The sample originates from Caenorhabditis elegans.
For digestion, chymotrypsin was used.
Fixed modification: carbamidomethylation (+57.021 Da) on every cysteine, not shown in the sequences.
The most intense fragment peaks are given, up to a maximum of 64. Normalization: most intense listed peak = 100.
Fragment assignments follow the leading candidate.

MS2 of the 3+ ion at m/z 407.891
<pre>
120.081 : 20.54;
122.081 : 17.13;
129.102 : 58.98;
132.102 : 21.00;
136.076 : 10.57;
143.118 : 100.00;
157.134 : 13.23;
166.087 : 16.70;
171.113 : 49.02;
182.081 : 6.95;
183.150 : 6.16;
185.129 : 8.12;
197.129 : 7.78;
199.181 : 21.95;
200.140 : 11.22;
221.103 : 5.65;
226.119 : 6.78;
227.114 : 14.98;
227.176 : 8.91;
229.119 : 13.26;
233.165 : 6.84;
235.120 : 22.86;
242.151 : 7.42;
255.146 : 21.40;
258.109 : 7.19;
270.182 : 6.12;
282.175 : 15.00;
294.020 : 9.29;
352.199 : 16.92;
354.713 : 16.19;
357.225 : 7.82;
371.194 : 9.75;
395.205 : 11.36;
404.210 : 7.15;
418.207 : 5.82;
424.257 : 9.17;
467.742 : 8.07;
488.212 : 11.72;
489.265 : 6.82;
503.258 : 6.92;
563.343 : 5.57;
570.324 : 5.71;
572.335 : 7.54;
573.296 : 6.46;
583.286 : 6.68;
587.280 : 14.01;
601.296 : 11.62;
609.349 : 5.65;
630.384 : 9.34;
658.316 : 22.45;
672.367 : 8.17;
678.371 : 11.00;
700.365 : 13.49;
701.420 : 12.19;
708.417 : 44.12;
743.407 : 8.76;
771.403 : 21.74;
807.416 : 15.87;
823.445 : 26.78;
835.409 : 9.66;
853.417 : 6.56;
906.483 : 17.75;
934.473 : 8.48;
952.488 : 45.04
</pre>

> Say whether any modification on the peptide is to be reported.
The answer is no.

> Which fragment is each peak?
* 143.118 = a2
* 171.113 = b2
* 952.488 = y8
* 708.417 = y6
* 823.445 = y7
* 255.146 = y2
* 352.199 = y3
* 354.713 = y6 2+
* 488.212 = EDSR internal
* 934.473 = y8-H2O
* 467.742 = y8-H2O 2+
* 357.225 = SRL internal
* 270.182 = b3

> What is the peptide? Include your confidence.
VAVEDSRLPHV
Conf.: almost certain, 99%